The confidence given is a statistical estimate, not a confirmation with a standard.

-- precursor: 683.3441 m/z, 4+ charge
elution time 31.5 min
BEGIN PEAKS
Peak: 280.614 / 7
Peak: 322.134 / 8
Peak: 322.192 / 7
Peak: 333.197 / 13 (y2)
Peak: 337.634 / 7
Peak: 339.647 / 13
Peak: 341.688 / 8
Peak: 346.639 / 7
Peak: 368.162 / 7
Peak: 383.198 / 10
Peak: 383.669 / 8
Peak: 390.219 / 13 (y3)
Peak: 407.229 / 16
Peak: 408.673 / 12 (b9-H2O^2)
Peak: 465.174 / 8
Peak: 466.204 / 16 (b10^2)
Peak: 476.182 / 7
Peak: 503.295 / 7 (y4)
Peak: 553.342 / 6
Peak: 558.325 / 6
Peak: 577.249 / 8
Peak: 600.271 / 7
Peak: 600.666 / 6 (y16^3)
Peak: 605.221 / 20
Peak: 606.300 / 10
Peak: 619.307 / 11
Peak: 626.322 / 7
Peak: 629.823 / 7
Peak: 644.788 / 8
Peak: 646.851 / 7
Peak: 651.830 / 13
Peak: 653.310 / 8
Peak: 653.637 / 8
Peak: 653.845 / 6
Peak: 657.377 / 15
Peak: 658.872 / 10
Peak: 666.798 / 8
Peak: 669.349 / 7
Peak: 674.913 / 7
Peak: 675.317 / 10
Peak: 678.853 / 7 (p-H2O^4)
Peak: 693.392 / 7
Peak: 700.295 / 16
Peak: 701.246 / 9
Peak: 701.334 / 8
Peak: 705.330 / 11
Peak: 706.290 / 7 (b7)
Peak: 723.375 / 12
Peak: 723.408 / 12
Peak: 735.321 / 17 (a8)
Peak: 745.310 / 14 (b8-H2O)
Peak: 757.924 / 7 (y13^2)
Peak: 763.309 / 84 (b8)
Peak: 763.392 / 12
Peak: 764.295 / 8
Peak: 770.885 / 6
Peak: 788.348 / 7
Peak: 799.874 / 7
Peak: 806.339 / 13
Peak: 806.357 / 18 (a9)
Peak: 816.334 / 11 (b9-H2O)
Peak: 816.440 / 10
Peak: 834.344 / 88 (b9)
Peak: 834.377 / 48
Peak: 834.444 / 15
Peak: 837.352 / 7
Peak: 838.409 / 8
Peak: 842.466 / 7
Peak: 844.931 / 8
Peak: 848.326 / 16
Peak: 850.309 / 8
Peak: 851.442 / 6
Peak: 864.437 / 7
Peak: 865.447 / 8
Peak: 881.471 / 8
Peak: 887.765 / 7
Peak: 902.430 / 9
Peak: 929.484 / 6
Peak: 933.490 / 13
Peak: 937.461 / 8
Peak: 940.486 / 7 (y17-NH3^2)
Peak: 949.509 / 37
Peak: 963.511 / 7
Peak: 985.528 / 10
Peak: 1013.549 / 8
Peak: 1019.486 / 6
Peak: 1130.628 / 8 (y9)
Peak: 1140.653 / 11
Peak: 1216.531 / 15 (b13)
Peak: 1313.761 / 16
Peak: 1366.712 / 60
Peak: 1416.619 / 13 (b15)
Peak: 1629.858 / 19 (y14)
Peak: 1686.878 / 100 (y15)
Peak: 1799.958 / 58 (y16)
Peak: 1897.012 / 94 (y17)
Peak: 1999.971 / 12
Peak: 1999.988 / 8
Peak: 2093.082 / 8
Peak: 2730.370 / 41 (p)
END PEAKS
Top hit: AGTHDSHGAPLGDAEIALTREQLGWK - 90%
Mods: none | Molecular formula: C118H184N36O39 | Precursor error: -1.8 ppm | Intensity explained: 45% | From protein: Transketolase 1 (tktA, P27302) | Residues: 255-280 | Organism: Escherichia coli | Stretches of unproven order: A1-H7, A14-E15, I16-A17, L18-Q22, W25-K26

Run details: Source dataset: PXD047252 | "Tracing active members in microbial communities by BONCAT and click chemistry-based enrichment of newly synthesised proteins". The study covers Saccharomyces cerevisiae and Escherichia coli str. K-12 substr. W3110. Conditions of this sample: extract: newly synthesised protein eluate (amino acid-blocked streptavidin beads). The proteins underwent trypsin digestion. The mass spectrometer was Bruker Daltonics timsTOF series.